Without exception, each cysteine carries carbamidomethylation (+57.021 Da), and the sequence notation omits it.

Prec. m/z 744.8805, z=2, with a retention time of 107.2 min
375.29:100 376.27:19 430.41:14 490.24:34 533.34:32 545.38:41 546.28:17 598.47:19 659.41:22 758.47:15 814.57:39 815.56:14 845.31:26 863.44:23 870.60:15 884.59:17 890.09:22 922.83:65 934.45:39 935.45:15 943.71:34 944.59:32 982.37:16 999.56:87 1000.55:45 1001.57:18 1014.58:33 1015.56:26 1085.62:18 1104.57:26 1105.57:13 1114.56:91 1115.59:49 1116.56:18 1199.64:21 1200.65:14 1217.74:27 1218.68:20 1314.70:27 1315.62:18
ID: DRIGLAMIEDAER
Probability correct: 0.99
Alternatives: none
Formula: C61H105N19O22S
Calculated mass: 1487.7402 Da
Backbone bonds with an ion: 8 of 12
Measured neutral mass: 1487.746 Da
Peak labels: 375.29 = y3; 1114.56 = b10; 999.56 = b9; 1115.59 = b10 iso1; 1000.55 = b9 iso1; 934.45 = y8; 490.24 = y4; 1217.74 = y11; 1314.70 = b12; 1104.57 = y10; 863.44 = y7; 1199.64 = y11-H2O; 1218.68 = y11 iso1; 376.27 = y3 iso1; 1315.62 = b12 iso1; 870.60 = b8; 935.45 = y8 iso1; 1105.57 = y10 iso1

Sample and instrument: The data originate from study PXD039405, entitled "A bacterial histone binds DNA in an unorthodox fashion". Conditions of this sample: organism: Bdellovibrio bacteriovorus; material: cells; extract: sucrose gradient top fraction (soluble cytosolic proteins); method: LTQ Orbitrap Velos, CID, 120 min stepped gradient. Protease: trypsin. MS/MS fragmentation: CID. Fragments were measured at unit resolution, so match them within 0.5 m/z.